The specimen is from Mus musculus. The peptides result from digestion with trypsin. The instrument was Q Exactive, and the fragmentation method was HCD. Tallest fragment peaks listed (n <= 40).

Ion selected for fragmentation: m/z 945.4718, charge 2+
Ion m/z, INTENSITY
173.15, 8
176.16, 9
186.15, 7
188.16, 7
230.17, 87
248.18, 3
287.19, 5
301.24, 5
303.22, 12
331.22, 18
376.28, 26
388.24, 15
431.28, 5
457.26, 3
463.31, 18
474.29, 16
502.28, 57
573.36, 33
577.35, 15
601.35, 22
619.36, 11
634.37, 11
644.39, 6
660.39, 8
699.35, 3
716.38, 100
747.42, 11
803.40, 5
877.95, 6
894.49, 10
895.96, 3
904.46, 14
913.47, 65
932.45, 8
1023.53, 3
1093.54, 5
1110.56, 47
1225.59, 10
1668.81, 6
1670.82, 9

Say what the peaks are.
376.28 (y1); 463.31 (y2); 577.35 (y3); 331.22 (b1); 388.24 (b2); 502.28 (b3); 601.35 (b4); 716.38 (b5); 803.40 (b6); 932.45 (b7); 660.39 (y4-CH4SO); 747.42 (y5-CH4SO); 894.49 (y6-CH4SO); 1023.53 (y7-CH4SO); 1110.56 (y8-CH4SO); 1225.59 (y9-CH4SO); 699.35 (b5-NH3); 303.22 (a1); 474.29 (a3); 573.36 (a4); 904.46 (a7); 913.47 (prec-CH4SO^2+); 230.17 (cleaved tag)

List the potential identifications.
{"[+229.1629]-TGNVN[+0.9840]SEFSM[+15.9949]NSK[+229.1629]": "99%"}

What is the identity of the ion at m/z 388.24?
At m/z 388.24: b2, corresponding to the first 2 residues (TG), charge 1+.

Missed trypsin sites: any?
None present.

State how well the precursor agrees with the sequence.
m/z (calc) = 945.4694; error = +2.5 ppm.